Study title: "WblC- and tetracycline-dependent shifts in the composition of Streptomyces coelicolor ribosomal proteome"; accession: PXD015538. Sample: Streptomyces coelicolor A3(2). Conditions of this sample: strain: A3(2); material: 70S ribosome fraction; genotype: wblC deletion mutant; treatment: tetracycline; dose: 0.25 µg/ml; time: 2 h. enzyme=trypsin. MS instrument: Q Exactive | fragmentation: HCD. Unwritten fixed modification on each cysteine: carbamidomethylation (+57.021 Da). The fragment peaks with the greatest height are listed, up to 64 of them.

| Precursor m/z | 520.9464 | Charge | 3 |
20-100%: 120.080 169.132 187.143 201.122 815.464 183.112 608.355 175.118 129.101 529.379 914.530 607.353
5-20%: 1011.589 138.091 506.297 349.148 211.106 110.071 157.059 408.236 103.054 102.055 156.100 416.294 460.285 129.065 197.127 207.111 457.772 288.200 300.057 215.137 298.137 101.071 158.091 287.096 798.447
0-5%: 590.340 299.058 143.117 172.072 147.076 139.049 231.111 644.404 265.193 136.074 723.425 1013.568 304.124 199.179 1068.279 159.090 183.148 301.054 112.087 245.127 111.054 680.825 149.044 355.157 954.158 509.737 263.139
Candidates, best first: {"EVSSFPVGNDIKLR": "99%"}
Precursor mass error: -8.6 ppm; Intensity explained: 56%; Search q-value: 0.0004; Species: Streptomyces coelicolor; Measured neutral mass: 1559.817 Da; Order not shown by the fragments: E1-F5, G8-N9
Ions assigned: {"175.12": "y1", "288.20": "y2", "416.29": "y3", "529.38": "y4", "265.19": "y4++", "644.40": "y5", "815.46": "y7", "408.24": "y7++", "914.53": "y8", "457.77": "y8++", "1011.59": "y9", "506.30": "y9++", "158.09": "y1-NH3", "798.45": "y7-NH3", "211.11": "b2-H2O", "298.14": "b3-H2O", "102.06": "a1", "201.12": "a2", "169.13": "int. PV-CO", "172.07": "int. GN", "197.13": "int. PV", "245.13": "int. FP", "287.10": "int. GND", "112.09": "imm. R-NH3", "120.08": "imm. F"}